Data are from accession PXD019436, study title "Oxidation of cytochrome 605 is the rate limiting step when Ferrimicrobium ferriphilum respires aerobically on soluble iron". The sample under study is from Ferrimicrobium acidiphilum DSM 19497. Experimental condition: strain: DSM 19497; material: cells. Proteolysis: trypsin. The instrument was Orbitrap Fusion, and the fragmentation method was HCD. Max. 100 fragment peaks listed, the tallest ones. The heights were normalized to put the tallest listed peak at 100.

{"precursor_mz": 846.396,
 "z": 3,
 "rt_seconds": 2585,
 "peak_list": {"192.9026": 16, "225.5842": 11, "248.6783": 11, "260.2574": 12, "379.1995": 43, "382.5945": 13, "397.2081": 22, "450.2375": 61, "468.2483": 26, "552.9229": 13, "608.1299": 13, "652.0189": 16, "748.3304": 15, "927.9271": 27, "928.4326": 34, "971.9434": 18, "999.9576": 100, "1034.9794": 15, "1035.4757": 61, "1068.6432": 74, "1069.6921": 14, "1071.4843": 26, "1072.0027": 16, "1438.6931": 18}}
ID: [Gln->pyro-Glu]-QAITAAGSGC[Carbamidomethyl]QAALDVEHYLAAHEA
Match confidence: 60%
Alternatives: none
Peak labels: y19^2 at 999.9576; b5-H2O at 450.2375; y20^2 at 1035.4757; b4-H2O at 379.1995; y17^2 M+1 at 928.4326; y17^2 at 927.9271; b5 at 468.2483; b4 at 397.2081; y13 at 1438.6931